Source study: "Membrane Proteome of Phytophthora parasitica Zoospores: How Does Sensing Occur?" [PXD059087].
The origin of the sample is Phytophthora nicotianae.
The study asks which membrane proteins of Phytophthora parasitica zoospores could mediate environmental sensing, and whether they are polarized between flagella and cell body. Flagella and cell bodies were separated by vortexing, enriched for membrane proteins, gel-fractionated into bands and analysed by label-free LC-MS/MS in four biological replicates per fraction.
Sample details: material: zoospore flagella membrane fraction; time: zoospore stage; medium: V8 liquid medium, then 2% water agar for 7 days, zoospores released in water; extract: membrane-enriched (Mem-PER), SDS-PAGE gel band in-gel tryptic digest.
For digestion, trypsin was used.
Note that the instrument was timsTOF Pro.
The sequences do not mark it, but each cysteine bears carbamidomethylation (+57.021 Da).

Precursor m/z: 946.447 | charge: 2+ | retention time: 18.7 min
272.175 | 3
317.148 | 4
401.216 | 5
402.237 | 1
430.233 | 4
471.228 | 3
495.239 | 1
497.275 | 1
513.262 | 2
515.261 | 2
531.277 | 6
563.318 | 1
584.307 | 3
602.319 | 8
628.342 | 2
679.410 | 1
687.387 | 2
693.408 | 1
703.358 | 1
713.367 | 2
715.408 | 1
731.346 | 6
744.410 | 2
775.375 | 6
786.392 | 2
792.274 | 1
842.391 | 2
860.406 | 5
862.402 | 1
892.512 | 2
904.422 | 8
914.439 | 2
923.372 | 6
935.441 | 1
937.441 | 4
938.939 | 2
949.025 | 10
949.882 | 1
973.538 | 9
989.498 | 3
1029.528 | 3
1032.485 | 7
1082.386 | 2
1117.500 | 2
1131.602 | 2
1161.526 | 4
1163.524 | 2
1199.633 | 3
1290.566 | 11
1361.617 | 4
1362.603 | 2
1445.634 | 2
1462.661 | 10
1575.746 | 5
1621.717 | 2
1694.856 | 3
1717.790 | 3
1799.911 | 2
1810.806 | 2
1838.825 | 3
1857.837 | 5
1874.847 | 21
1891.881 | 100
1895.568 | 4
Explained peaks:
ion	m/z
y2+ +PR	272.18
y3+ +E	401.22
y4+ +N	515.26
y5+ +L	628.34
y6+ +M(ox)	775.38
y7+ +E	904.42
y8+ +Q	1032.49
y9+ +E	1161.53
y10+ +E	1290.57
y11+ +A	1361.62
y12+ +T	1462.66
y13+ +L	1575.75
b4+	317.15
b5+ +L	430.23
b6+ +T	531.28
b7+ +A	602.32
b8+ +E	731.35
b9+ +E	860.41
b11+ +QE	1117.50
b16+	1717.79
y12-NH3+	1445.63
b6-H2O+	513.26
b7-H2O+	584.31
b9-H2O+	842.39
a5+	402.24
p-H2O++	937.44
p+	1891.88
Candidates:
1. SSAALTAEEQEM(ox)LNEPR 0.99
Monoisotopic mass: 1890.8629 Da
Share of listed intensity explained: 66%
Bonds covered: 13 of 16
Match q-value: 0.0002
Precursor neutral mass: 1890.879 Da
Cleavage: one end was not made by the enzyme
Stretches of unproven order: S1-A4